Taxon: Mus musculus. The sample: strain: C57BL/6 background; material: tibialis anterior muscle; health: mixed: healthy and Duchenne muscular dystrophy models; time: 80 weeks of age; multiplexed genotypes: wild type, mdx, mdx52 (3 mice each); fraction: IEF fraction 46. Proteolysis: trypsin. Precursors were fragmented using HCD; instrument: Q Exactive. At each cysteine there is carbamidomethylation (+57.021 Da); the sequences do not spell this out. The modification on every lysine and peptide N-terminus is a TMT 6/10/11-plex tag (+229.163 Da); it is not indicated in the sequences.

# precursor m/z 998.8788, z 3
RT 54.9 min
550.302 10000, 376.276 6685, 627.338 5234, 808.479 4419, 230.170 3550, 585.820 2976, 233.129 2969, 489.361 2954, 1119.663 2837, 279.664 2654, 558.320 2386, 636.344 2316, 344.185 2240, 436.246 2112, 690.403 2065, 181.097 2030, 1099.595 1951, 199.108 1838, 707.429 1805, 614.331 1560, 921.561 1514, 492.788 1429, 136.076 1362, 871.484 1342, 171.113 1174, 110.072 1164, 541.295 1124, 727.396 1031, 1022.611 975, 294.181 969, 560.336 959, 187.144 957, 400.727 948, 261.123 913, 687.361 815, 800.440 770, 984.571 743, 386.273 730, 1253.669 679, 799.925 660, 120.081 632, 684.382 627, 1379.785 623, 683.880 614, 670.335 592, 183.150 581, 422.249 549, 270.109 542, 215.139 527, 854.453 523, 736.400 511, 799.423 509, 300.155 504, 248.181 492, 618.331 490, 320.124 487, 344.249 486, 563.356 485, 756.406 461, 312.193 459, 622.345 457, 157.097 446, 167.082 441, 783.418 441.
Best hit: RGDEIALDATISGSPYPTITW[Dioxidation]IK [good]
Modifications: dioxidation on W21
Formula: C129[13C]8H218N30[15N]2O42
Explained intensity: 89%
Backbone bonds with an ion: 18 of 22
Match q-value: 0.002
Protein: Titin (Ttn, A2ASS6)
Protein's organism: Mus musculus
Stretches of unproven order: G2-D3, I11-S12, G13-S14, P15-Y16
Identified fragments:
550.302 10000 b8^2, 376.276 6685 y1, 627.338 5234 b10-H2O^2, 808.479 4419 y4, 230.170 3550 tag ion, 585.820 2976 b9^2, 233.129 2969 int(PY-CO), 489.361 2954 y2, 1119.663 2837 y7, 279.664 2654 b3^2, 558.320 2386 b3, 636.344 2316 b10^2, 344.185 2240 b4^2, 436.246 2112 b6^2, 690.403 2065 unknown, 181.097 2030 int(PT-H2O), 1099.595 1951 b8, 199.108 1838 int(PT), 707.429 1805 y3, 614.331 1560 unknown, 921.561 1514 y5, 492.788 1429 b7^2, 136.076 1362 Y immonium, 871.484 1342 b6, 171.113 1174 int(PT-CO), 110.072 1164 unknown, 541.295 1124 b3-NH3, 727.396 1031 b12-H2O^2, 1022.611 975 y6, 294.181 969 int(PTI-H2O), 560.336 959 y7^2, 187.144 957 int(TI-CO), 400.727 948 b5^2, 261.123 913 int(PY), 687.361 815 b4, 800.440 770 b5, 984.571 743 b7, 386.273 730 b1, 1253.669 679 b10-H2O, 799.925 660 b14-H2O^2 M+1, 120.081 632 unknown, 684.382 627 b11-H2O^2 M+1, 1379.785 623 y9, 683.880 614 b11-H2O^2, 670.335 592 b4-NH3, 183.150 581 unknown, 422.249 549 unknown, 270.109 542 unknown, 215.139 527 int(TI), 854.453 523 b6-NH3, 736.400 511 b12^2, 799.423 509 b14-H2O^2, 300.155 504 int(ALD), 248.181 492 unknown, 618.331 490 unknown, 320.124 487 int(TW[Dioxidation]), 344.249 486 unknown, 563.356 485 unknown, 756.406 461 b13-NH3^2, 312.193 459 int(PTI), 622.345 457 unknown, 157.097 446 unknown, 167.082 441 unknown, 783.418 441 b5-NH3.